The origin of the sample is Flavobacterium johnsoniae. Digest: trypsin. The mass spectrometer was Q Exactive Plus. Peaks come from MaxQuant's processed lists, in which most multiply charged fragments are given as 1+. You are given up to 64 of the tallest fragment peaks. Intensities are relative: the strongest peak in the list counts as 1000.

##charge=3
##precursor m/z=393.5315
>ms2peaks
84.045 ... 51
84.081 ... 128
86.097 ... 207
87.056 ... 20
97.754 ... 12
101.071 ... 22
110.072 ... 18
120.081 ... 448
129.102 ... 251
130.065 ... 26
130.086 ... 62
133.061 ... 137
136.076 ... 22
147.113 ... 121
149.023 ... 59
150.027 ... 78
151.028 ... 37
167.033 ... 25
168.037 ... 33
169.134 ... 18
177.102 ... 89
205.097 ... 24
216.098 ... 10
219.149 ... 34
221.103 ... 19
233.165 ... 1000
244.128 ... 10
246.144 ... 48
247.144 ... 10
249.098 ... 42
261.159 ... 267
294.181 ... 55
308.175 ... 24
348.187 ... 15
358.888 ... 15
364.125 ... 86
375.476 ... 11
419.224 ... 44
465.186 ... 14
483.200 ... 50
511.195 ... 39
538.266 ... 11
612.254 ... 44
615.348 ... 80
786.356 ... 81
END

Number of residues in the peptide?
Length: 12 residues.

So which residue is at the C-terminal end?
K = lysine.

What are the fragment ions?
120.081 imm F
261.159 y2
129.102 y1-H2O
84.081 imm K-NH3
147.113 y1
177.102 a2
615.348 y6
130.086 y1-NH3
84.045 imm Q-NH3
419.224 y4
205.097 b2
308.175 y6++
101.071 imm Q
87.056 imm N
348.187 y3
244.128 y2-NH3

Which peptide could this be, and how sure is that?
GFGSSQPVASNK
Match confidence: almost certain, 99%
Also possible: none

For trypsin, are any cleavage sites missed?
Zero missed sites.

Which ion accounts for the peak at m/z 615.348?
m/z 615.348 is assigned as y6, that is, the last 6 residues (PVASNK), charge 1+.

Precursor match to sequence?
The deviation from the calculated m/z of 393.5315 is -0.1 ppm.